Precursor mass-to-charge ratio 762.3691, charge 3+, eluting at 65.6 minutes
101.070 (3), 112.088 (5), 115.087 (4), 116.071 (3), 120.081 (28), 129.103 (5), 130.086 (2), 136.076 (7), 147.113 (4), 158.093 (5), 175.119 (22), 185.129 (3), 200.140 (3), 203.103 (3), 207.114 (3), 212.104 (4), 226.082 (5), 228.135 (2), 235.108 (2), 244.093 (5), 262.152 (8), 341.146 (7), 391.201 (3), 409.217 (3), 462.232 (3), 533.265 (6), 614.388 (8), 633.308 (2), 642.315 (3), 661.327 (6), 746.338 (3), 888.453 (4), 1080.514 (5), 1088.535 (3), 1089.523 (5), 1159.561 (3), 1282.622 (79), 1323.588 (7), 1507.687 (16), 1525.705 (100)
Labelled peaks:
y1	175.119
y2	262.152
y4	462.232
y5	533.265
y6	661.327
y8	888.453
y10	1088.535
y1-NH3	158.093
immonium Q	101.070
immonium R-NH3	112.088
immonium F	120.081
immonium Y	136.076
Potential peptides:
* FEM(ox)AYNGIAIAAENLQAAESR - 0.90
Modifications: oxidation on M3
Elemental formula: C98H153N27O34S
Share of listed intensity explained: 25%
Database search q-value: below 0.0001
Protein match: Flagellin (flaB, A0A0B7GXE1)

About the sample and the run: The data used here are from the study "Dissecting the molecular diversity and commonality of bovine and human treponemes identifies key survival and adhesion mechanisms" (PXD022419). Sample conditions: material: cell pellet. The proteins underwent trypsin digestion. Measured on Q Exactive.